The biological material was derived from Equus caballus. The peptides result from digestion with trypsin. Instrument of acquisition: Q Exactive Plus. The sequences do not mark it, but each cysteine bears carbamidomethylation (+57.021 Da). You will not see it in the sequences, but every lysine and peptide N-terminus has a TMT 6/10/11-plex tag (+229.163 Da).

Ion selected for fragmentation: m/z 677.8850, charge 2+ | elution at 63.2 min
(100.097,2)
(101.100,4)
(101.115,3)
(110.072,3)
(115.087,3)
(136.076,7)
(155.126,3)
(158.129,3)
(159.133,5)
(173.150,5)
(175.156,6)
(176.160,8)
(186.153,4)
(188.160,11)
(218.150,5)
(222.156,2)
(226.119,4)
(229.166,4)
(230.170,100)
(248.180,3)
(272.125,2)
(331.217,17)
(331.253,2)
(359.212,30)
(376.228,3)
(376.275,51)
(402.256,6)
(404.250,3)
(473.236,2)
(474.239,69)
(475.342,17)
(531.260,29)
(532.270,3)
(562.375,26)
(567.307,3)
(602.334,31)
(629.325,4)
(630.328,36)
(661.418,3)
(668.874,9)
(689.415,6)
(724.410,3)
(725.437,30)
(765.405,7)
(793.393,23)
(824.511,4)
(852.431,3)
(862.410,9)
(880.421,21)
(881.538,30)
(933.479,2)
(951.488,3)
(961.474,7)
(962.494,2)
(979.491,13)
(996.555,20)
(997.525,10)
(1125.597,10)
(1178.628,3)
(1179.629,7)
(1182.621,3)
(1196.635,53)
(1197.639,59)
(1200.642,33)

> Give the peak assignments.
| m/z | ion |
|---|---|
| 136.076 | immonium Y |
| 230.170 | whole tag |
| 272.125 | int DGV |
| 331.217 | a1 |
| 359.212 | b1 |
| 376.275 | y1 |
| 474.239 | b2 |
| 475.342 | y2 |
| 531.260 | b3 |
| 562.375 | y3 |
| 602.334 | a4 |
| 630.328 | b4 |
| 668.874 | prec-H2O++ |
| 725.437 | y4 |
| 793.393 | b5 |
| 824.511 | y5 |
| 852.431 | a6 |
| 862.410 | b6-H2O |
| 880.421 | b6 |
| 961.474 | b7-H2O |
| 979.491 | b7 |
| 996.555 | y7 |

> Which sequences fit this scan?
EDGVYSVK
Assignment confidence: 0.99
Runners-up: nothing close

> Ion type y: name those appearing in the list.
y1, y2, y3, y4, y5 and y7.

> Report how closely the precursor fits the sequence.
The calculated m/z is 677.8846, so the error is +0.6 ppm.